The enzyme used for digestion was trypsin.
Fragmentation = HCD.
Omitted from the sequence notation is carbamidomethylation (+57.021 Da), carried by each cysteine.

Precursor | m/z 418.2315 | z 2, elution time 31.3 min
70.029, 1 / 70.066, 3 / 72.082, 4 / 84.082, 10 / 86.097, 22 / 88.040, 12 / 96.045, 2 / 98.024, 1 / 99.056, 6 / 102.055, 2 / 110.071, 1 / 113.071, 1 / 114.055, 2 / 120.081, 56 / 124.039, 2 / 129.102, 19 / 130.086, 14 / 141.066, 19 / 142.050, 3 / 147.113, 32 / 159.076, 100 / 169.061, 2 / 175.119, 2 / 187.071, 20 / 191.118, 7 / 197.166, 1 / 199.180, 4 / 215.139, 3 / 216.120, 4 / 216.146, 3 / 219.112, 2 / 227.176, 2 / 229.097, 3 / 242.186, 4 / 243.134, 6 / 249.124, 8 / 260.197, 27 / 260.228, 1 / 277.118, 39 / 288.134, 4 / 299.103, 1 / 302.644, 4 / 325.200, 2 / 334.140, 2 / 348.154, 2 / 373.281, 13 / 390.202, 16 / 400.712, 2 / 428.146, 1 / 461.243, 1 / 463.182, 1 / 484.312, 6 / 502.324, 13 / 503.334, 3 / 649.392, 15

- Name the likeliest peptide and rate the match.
  DAFEILK
Confidence in the match: near certain

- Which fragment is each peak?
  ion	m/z
imm K-NH3	84.082
imm L/I	86.097
a1	88.040
imm E	102.055
imm F	120.081
y1-H2O	129.102
y1-NH3	130.086
y1	147.113
a2	159.076
b2-H2O	169.061
b2	187.071
int AF-CO	191.118
int IL-CO	199.180
int EI-CO	215.139
int AF	219.112
int IL	227.176
y2-H2O	242.186
int EI	243.134
int FE-CO	249.124
y2	260.197
int FE	277.118
y5²⁺	325.200
b3	334.140
int AFE	348.154
y3	373.281
int FEI	390.202
int AFEI	461.243
b4	463.182
y4-H2O	484.312
y4	502.324
y5	649.392

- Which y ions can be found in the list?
  y1, y2, y3, y4 and y5.

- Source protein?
  Acetyl coenzyme A hydrolase transferase (EmuJ_001087900, A0A068YM40), residues 458 to 464.

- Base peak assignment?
  mz=159.076; ion=a2; description=the first 2 residues (DA), charge 1+, minus CO

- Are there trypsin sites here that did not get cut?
  No missed sites.